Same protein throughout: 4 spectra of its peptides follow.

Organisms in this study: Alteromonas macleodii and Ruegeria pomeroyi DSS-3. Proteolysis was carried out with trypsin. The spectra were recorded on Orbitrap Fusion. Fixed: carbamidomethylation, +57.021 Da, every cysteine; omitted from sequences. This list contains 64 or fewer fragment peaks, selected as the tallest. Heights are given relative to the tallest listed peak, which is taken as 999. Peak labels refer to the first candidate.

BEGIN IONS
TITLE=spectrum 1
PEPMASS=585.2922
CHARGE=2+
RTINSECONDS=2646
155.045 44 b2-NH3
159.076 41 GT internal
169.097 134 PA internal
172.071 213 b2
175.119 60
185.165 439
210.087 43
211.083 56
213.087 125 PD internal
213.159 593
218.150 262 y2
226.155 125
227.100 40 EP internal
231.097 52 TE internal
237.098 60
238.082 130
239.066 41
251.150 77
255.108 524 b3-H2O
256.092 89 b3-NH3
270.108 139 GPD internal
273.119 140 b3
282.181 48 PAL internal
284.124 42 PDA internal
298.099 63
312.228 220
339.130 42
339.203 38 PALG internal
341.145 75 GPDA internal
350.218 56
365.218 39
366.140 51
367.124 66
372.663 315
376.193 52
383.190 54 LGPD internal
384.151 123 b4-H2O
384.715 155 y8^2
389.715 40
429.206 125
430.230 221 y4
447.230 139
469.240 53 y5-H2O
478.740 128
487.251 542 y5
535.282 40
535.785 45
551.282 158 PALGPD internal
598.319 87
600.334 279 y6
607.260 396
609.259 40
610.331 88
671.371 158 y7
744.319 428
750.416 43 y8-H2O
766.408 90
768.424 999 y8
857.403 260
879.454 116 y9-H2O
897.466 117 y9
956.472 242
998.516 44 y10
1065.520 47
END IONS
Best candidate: NGTEPALGPDAK
Estimated probability: 0.99
Next best: none close

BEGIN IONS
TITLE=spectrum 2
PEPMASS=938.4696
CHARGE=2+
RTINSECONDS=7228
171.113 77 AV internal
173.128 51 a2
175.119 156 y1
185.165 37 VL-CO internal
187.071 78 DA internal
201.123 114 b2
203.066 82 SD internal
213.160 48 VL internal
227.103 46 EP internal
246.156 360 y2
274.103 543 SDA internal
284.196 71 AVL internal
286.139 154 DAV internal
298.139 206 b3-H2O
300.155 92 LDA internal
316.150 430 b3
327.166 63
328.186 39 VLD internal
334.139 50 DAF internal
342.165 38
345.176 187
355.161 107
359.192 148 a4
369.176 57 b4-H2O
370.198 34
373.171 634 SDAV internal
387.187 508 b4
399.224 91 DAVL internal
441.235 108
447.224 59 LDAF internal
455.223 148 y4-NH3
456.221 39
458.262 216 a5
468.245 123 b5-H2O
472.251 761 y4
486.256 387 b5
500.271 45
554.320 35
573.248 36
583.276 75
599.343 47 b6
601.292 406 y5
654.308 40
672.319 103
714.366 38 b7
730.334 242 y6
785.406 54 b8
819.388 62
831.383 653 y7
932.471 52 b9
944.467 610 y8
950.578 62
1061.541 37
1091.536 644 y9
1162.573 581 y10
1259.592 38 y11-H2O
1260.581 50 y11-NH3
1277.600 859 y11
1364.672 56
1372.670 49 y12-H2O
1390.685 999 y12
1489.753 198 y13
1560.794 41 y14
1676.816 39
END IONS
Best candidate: ISDAVLDAFLTEEPEAR
Estimated probability: 0.99
Next best: none close

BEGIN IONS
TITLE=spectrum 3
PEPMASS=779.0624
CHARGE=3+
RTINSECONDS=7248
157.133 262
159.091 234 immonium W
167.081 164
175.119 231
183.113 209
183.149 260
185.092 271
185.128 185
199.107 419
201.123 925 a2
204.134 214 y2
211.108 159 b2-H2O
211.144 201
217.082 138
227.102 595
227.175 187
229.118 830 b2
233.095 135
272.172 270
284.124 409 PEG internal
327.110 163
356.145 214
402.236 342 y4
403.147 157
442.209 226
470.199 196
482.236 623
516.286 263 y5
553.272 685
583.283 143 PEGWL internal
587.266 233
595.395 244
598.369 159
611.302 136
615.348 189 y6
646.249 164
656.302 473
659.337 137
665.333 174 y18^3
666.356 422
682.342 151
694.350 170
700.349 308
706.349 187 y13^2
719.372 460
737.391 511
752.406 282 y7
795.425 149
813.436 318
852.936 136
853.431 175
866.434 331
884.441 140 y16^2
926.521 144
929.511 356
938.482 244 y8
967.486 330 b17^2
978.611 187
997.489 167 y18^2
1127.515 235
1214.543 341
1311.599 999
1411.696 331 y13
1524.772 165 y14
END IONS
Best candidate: EVLPEGWLSADTVWHVNPTGK
Estimated probability: 0.99
Next best: none close
Likely interfering peptide: ALSEADILLVPSCTEALAGYSR (3+, m/z 779.40): y1 (175.119); b2 (185.128); y4 (482.236); y5 (553.272); b6 (587.266); y6 (666.356); b7 (700.349); y7 (737.391); b8 (813.436); y8 (866.434); b9 (926.521); y10 (1127.515); y11 (1214.543); y12 (1311.599)

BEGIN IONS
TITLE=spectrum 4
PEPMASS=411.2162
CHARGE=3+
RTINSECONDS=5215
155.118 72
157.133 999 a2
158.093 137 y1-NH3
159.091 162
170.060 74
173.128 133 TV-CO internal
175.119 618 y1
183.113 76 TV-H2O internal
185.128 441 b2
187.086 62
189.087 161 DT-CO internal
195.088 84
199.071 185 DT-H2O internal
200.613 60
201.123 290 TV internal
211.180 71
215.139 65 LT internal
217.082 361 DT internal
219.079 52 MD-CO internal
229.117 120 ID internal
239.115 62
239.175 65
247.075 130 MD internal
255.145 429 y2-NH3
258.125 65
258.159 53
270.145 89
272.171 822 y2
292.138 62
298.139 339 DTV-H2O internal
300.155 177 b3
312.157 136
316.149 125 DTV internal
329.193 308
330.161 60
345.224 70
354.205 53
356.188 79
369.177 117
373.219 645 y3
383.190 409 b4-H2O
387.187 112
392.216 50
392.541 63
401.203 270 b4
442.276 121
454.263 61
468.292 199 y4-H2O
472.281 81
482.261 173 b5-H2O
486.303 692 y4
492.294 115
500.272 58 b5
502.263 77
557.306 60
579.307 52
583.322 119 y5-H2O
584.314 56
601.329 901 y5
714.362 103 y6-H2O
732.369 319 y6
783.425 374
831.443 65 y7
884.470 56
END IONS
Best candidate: AIDTVMDLTPR
Estimated probability: 0.99
Next best: none close
Likely interfering peptide: VWALPGHTPGHFGLR (4+, m/z 411.97): y3 (345.224); y4 (492.294); y7 (783.425); y8 (884.470)

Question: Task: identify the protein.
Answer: S-adenosylmethionine synthase (metK, Q5LLL2, Ruegeria pomeroyi).

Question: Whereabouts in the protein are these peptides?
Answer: ISDAVLDAFLTEEPEAR (25-41), NGTEPALGPDAK (162-173), EVLPEGWLSADTVWHVNPTGK (217-237), AIDTVMDLTPR (336-346).

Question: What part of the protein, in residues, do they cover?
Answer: 61 of 393 residues (16%).